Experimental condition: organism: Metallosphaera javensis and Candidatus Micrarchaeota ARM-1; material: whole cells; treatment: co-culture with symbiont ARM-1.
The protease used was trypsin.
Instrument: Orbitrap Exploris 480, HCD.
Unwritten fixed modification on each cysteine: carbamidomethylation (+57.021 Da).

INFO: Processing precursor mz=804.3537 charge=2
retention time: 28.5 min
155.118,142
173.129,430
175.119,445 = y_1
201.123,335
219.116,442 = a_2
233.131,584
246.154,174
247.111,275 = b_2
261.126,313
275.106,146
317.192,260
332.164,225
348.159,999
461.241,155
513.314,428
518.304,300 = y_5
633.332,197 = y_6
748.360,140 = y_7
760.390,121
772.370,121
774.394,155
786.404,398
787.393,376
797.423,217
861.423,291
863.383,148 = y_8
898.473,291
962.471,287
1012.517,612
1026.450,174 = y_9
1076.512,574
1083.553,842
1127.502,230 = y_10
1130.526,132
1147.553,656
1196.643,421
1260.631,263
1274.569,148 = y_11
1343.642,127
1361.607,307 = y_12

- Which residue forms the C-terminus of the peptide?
  R = arginine.

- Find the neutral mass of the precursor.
  1606.693 Da, calculated as (m/z − 1.00728) × 2.

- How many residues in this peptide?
  Length: 14 residues.

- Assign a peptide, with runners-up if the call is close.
  M[Oxidation]VSFTYDDN[Deamidated]GKTGR - 98%